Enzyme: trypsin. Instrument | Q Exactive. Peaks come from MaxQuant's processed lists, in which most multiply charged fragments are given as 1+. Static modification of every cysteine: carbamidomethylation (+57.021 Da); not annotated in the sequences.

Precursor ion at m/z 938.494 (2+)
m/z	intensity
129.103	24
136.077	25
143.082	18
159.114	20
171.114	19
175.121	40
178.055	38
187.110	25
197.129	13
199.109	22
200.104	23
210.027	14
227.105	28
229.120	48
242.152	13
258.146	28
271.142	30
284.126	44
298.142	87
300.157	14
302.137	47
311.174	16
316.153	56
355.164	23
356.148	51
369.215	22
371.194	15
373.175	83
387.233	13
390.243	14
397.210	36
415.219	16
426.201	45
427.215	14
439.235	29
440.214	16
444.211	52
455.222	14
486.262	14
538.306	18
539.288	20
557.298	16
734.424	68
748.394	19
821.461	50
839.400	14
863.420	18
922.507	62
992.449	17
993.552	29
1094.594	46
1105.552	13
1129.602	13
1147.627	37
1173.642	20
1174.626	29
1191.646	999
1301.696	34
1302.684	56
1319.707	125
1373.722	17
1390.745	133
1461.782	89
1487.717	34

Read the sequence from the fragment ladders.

Converting the precursor at m/z 938.494 (2+) to neutral mass gives 1874.973 Da.

The y ladder begins at 19.018 (water plus a proton) and is read from the C-terminus:
y1 175.121: +156.103 = R
y3 439.235: +264.114 = a gap consistent with T + Y
y4 538.306: +99.071 = V
y6 734.424: +196.118 = a gap consistent with P + V
y7 821.461: +87.037 = S
y8 922.507: +101.046 = T
y9 993.552: +71.045 = A
y10 1094.594: +101.042 = T
y11 1191.646: +97.052 = P
y12 1319.707: +128.061 = Q
y13 1390.745: +71.038 = A
y14 1461.782: +71.037 = A
The gap from the last y ion to the whole peptide (MH+) is 414.20, which corresponds to unidentified residues

The b-ion series, read from the N-terminus, with a start of 1.007 (one proton):
b2 229.120: +228.113 = a gap consistent with D + L/I, or E + V, or M + P
b3 316.153: +87.033 = S
b4 415.219: +99.066 = V
b5 486.262: +71.043 = A
b6 557.298: +71.036 = A

Result: [228.113]SVAAQPTATS[196.118]V[264.114]R, incomplete where a mass is shown.

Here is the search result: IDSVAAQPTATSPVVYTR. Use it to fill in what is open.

The gap of 228.113 is ID, calculated 228.111.
The gap of 196.118 is PV, calculated 196.121.
The gap of 264.114 is YT, calculated 264.111.
Peptide mass: 1874.974 Da (calculated).

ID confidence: confident
Marked peaks: 1191.646 [y11] | 1390.745 [y13] | 1319.707 [y12] | 1461.782 [y14] | 298.142 [b3-H2O] | 373.175 [DSVA internal] | 734.424 [y6] | 922.507 [y8] | 1302.684 [y12-NH3] | 316.153 [b3] | 821.461 [y7] | 229.120 [b2] | 302.137 [DSV internal] | 1094.594 [y10] | 284.126 [DSV-H2O internal] | 175.121 [y1] | 397.210 [b4-H2O] | 1301.696 [y12-H2O] | 271.142 [AAQ internal] | 1174.626 [y11-NH3] | 993.552 [y9] | 439.235 [y3] | 258.146 [SVA internal] | 187.110 [SV internal] | 136.077 [imm(Y)] | 200.104 [AQ internal] | 199.109 [PT internal] | 1173.642 [y11-H2O] | 159.114 [SV-CO internal] | 539.288 [b6-H2O] | 171.114 [VA internal] | 538.306 [y4] | 143.082 [AA internal] | 1373.722 [y13-NH3] | 415.219 [b4] | 557.298 [b6] | 371.194 [PTAT internal] | 486.262 [b5] | 197.129 [PV internal] | 242.152 [VAA internal]